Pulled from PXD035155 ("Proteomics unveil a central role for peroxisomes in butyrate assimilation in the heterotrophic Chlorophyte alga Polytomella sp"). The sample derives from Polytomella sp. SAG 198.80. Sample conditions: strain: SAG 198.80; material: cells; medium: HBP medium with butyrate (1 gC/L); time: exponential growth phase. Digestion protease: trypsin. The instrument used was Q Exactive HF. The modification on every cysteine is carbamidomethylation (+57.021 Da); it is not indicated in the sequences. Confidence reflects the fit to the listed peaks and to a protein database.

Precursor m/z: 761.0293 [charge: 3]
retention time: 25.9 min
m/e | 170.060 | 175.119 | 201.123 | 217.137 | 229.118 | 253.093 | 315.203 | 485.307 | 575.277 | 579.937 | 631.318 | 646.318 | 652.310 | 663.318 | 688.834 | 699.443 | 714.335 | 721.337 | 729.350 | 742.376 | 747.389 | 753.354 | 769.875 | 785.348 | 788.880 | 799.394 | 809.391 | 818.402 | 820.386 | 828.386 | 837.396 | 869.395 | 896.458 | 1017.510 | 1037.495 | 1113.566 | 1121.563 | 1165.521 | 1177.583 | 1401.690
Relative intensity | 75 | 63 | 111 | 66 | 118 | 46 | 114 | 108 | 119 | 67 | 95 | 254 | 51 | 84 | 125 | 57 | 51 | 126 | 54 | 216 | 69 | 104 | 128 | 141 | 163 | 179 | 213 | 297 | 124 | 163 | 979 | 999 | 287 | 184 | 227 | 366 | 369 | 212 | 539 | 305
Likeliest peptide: DLITTPAEDM(+15.99)GPQHLAAEAER
Reliability: good
Theoretical neutral mass: 2280.0692 Da; Mass error: -1.4 ppm; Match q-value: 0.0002; Neutral mass: 2280.066 Da; Residues the ladder does not order: D1-L2, I3-T5, P6-A7, E8-D9, M10-G11, P12-Q13, H14-L15, A17-E20
Peaks accounted for: y1 at 175.12; a2 at 201.12; b2 at 229.12; y5 at 575.28; y12-64^2 at 631.32; y6 at 646.32; y12^2 at 663.32; y7-17 at 742.38; y14-64^2 at 753.35; y14^2 at 785.35; b15-18^2 at 809.39; y16-64^2 at 837.40; y16^2 at 869.40; y8 at 896.46; y10 at 1121.56